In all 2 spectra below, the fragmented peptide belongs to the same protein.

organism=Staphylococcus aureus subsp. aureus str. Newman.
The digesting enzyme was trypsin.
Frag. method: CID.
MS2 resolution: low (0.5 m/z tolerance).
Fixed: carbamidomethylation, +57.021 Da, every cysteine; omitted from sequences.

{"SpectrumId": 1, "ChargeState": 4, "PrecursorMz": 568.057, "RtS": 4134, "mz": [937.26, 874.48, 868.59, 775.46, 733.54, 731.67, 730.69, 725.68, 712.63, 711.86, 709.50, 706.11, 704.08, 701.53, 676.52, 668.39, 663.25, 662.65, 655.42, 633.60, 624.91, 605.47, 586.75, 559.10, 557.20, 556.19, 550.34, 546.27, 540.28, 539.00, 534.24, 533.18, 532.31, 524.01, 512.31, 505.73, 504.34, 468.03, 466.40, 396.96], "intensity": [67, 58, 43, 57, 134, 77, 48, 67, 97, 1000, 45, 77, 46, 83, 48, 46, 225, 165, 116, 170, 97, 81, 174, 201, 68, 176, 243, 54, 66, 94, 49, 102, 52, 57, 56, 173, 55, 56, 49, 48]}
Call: K(+8.01)FIDNELK(+8.01)EASVSHVEIER(+10.01) (0.99)
Fragment annotation: 711.86: y18³⁺ | 556.19: y4 | 586.75: y15³⁺ | 505.73: y13³⁺ | 633.60: y11²⁺ | 655.42: y5 | 533.18: y9²⁺ or b14-H2O³⁺ | 701.53: y12²⁺ | 557.20: y4 iso1 | 937.26: y16²⁺ | 775.46: y6-NH3 | 512.31: b4 | 868.59: b7

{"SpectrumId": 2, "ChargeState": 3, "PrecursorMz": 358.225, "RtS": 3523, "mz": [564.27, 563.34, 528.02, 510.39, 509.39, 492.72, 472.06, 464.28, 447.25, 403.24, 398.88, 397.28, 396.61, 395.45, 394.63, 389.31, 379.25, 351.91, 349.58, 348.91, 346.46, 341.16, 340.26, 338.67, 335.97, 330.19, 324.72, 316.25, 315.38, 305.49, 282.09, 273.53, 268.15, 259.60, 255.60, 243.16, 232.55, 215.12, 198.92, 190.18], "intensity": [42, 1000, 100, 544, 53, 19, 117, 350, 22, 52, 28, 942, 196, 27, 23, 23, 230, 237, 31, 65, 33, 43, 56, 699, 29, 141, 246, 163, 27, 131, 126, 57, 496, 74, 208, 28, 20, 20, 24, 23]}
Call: VHINVIEIK(+8.01) (0.95)
Fragment annotation: 563.34: b5 | 397.28: y3 | 338.67: b6²⁺ | 510.39: y4 | 268.15: y2 | 464.28: b4 | 379.25: y3-H2O | 255.60: y4²⁺ | 330.19: b6-NH3²⁺ or b6-H2O²⁺ | 305.49: y5²⁺ | 282.09: b5²⁺ | 403.24: b7²⁺ | 564.27: b5 iso1 | 447.25: b4-NH3

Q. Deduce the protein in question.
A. Small ribosomal subunit protein uS3 (rpsC, A6QJ86).

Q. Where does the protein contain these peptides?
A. KFIDNELKEASVSHVEIER (40-58), VHINVIEIK (98-106).

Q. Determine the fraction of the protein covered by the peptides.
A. 28 of 217 residues covered (13%).